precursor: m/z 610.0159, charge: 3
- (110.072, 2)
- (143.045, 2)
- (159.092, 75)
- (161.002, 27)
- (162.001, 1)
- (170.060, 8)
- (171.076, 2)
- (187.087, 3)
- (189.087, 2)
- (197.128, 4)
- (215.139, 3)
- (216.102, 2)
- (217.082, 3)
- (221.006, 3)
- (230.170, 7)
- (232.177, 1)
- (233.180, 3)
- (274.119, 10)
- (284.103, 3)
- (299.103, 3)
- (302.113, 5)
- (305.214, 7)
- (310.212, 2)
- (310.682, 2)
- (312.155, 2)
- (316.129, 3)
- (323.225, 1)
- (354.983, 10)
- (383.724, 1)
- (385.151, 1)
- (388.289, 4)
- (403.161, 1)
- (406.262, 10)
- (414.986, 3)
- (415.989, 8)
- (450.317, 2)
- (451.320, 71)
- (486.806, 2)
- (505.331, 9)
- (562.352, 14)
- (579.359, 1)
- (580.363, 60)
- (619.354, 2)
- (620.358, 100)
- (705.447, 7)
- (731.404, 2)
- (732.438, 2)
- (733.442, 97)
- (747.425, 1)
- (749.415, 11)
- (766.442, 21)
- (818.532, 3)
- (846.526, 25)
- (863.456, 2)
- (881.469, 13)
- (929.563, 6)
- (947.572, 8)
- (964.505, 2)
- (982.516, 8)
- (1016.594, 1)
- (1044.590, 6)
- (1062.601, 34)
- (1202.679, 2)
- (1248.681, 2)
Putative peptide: [+304.2071]-TVDLLTDWEK[+304.2071], probability 99%
Molecular formula: C71[13C]14H136N14[15N]4O25
Precursor error: -0.9 ppm
Share of listed intensity explained: 84%
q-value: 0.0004
Organism: Python bivittatus
Order not fixed by the main ion series: none
Assigned peaks: {"y1": 451.320, "y2": 580.363, "y3": 766.442, "y3++": 383.724, "y4": 881.469, "y5": 982.516, "b1": 406.262, "b2": 505.331, "b3": 620.358, "b4": 733.442, "b5": 846.526, "b6": 947.572, "b7": 1062.601, "b8": 1248.681, "y2-H2O": 562.352, "y3-NH3": 749.415, "y4-H2O": 863.456, "y5-H2O": 964.505, "b6-H2O": 929.563, "b7-H2O": 1044.590, "a4": 705.447, "a5": 818.532, "internal TD-CO": 189.087, "internal LT-H2O": 197.128, "internal LT": 215.139, "internal TD": 217.082, "internal DW-CO": 274.119, "internal DW": 302.113, "internal WE": 316.129, "internal TDW-H2O": 385.151, "internal TDW": 403.161, "W immonium": 159.092, "whole tag": 305.214}

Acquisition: This one is from Python bivittatus. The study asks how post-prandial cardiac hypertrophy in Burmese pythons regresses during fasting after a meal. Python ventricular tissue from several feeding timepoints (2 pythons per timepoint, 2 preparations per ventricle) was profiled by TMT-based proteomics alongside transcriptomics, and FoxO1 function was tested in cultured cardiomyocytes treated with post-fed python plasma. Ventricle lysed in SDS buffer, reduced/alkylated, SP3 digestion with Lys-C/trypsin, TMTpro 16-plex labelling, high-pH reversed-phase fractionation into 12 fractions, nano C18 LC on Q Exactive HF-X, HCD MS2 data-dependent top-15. Conditions of this sample: material: heart ventricle tissue; mixed: pooled feeding timepoints (TMT multiplex). Proteolytic enzyme: trypsin. Mass spectrometer: Q Exactive HF-X. Note that fragments of known charge are reported as if singly charged.